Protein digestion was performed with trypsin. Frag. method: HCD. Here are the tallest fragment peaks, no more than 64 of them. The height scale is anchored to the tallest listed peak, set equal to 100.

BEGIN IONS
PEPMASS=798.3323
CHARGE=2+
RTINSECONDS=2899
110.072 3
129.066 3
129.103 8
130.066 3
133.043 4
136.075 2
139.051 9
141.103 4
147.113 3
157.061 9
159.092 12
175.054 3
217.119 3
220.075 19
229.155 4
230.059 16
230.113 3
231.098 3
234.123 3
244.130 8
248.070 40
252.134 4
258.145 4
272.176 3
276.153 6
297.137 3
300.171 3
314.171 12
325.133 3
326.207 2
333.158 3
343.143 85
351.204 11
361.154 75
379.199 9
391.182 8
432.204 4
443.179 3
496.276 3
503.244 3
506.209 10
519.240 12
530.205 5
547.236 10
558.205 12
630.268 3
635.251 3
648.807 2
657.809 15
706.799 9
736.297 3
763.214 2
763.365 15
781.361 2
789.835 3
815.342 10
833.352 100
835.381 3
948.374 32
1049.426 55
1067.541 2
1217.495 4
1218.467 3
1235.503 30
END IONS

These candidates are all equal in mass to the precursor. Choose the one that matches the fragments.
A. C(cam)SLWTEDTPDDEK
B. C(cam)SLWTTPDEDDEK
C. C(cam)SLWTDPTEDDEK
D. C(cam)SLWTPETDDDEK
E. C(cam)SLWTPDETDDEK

Answer: C, C(cam)SLWTDPTEDDEK.

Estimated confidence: 99%
Assignments:
833.35  y7
343.14  b3-18
361.15  b3
1049.43  y9
248.07  b2
948.37  y8
1235.50  y10
220.08  a2
230.06  b2-18
519.24  a4
159.09  imm(W)
558.21  internal PTEDD
506.21  y4
815.34  y7-18
547.24  b4
391.18  y3
129.10  y1-18
276.15  y2
133.04  a1
1217.50  y10-18
258.15  y2-18
1218.47  y10-17
736.30  y6
333.16  a3
443.18  internal DPTE
300.17  internal LW
147.11  y1
635.25  y5
272.18  internal LW-28
630.27  b5-18
231.10  internal TE